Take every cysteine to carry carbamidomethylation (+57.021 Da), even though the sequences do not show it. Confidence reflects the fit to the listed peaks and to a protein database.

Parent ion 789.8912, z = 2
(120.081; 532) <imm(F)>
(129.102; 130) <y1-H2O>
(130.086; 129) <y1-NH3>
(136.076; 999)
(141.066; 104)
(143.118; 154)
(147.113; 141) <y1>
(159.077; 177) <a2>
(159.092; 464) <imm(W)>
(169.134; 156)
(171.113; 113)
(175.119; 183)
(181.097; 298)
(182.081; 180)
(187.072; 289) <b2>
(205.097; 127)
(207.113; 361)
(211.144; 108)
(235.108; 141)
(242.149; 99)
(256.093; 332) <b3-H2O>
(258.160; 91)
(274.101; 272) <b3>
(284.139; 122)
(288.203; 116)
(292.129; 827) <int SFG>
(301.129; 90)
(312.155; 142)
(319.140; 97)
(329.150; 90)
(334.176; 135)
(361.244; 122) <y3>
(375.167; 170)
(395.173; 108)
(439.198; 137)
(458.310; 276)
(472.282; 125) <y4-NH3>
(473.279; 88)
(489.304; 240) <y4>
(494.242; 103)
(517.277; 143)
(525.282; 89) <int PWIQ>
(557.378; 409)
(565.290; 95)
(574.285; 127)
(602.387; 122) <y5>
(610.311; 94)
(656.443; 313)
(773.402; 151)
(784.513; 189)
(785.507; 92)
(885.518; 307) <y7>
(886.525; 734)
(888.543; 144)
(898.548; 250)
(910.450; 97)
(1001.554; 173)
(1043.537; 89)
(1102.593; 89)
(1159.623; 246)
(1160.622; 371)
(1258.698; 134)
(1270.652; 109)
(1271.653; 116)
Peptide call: ADSFGTDPWIQTLK
Conf.: 99%
Calculated monoisotopic mass: 1577.7726 Da; Matched intensity: 32%; Precursor neutral mass: 1577.768 Da; Stretches of unproven order: A1-D2, F4-D7, P8-W9, T12-L13

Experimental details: The proteins were cleaved with trypsin. Instrument = Q Exactive Plus; fragmentation = HCD.